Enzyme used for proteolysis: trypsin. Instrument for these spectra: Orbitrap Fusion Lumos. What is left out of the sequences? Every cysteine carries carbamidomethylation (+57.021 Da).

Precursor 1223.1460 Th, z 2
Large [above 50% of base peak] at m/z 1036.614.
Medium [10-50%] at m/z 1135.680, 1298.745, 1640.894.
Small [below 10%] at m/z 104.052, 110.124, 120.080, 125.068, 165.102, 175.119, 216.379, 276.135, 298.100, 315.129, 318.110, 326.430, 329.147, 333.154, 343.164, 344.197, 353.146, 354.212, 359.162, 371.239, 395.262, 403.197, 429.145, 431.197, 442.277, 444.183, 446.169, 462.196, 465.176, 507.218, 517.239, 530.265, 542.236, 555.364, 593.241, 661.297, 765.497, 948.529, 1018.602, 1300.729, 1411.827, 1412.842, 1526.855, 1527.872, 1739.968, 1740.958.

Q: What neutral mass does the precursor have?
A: 2444.277 Da, which is the difference m/z − 1.00728 multiplied by 2.

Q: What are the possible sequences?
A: FQGEMIVNDLYVPSSPILAPVR (near certain, 99%)

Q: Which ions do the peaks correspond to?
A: y1 (175.119) | y3 (371.239) | y4 (442.277) | y5 (555.364) | y7 (765.497) | y10 (1036.614) | y11 (1135.680) | y12 (1298.745) | y13 (1411.827) | y14 (1526.855) | y15 (1640.894) | y16 (1739.968) | b2 (276.135) | b3 (333.154) | b4 (462.196) | b5 (593.241) | y3-NH3 (354.212) | y10-H2O (1018.602) | b4-H2O (444.183) | internal QGE (315.129) | internal GEM (318.110) | internal VND (329.147) | internal NDL (343.164) | internal MIV (344.197) | internal PILA (395.262) | internal GEMI (431.197) | internal QGEM (446.169) | M immonium (104.052) | F immonium (120.080) | y13+i (1412.842) | y16+i (1740.958)

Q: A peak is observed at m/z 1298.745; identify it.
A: That's y12 at m/z 1298.745, in other words the last 12 residues (YVPSSPILAPVR), charge 1+.

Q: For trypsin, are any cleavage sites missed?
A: Missed cleavages: none.